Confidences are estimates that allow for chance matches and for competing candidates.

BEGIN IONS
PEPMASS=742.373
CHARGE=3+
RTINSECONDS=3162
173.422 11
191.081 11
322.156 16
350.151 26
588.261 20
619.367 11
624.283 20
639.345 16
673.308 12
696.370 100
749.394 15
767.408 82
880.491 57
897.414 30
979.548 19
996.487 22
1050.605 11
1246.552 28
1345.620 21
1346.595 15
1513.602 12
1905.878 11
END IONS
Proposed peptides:
1. YWPQWAEDVAVLAGTYVTR: high
Matched intensity: 69%
Bond coverage: 7 of 18
From protein: Type I restriction enzyme EcoKI subunit R (FEAC_19760, A0A0D8FT05)
Location: 698-716
Species: Ferrimicrobium acidiphilum
Residues whose order the peaks leave open: Y1-W2, P3-V9, T15-R19
Interpreted peaks: 322.156 [a2]; 350.151 [b2]; 639.345 [y5]; 696.370 [y6]; 749.394 [y7-H2O]; 767.408 [y7]; 880.491 [y8]; 979.548 [y9]; 1050.605 [y10]; 1246.552 [b10]; 1345.620 [b11]

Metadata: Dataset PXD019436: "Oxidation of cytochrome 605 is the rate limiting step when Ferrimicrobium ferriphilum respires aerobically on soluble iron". Species of origin: Ferrimicrobium acidiphilum DSM 19497. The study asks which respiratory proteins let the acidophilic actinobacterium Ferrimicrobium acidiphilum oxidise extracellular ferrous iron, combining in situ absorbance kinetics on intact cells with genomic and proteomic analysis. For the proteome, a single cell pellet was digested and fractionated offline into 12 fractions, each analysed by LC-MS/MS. Sample conditions: strain: DSM 19497; material: cells. Cleaved with trypsin. Run on Orbitrap Fusion, fragmented with HCD.